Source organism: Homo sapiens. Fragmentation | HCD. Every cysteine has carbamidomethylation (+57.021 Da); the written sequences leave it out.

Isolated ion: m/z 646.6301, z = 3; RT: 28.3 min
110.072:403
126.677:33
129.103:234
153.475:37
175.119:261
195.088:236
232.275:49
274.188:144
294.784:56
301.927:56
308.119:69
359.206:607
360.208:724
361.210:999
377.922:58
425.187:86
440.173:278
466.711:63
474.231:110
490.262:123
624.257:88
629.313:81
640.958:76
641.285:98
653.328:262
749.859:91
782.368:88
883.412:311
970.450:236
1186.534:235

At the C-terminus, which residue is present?
Arginine [R].

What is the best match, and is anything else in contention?
1) HGMNPSKDTSTEYSEVR 99%

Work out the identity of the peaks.
110.072 H immonium, 175.119 y1, 195.088 b2, 274.188 y2, 308.119 b3-H2O, 425.187 b8-H2O^2, 440.173 b4, 490.262 y4, 624.257 b6, 640.958 p-NH3^3, 653.328 y5, 749.859 y13^2, 782.368 y6, 883.412 y7, 970.450 y8, 1186.534 y10

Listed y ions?
y1, y2, y4, y5, y6, y7, y8, y10 and y13.

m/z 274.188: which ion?
m/z 274.188 is due to y2, that is, the last 2 residues (VR), charge 1+.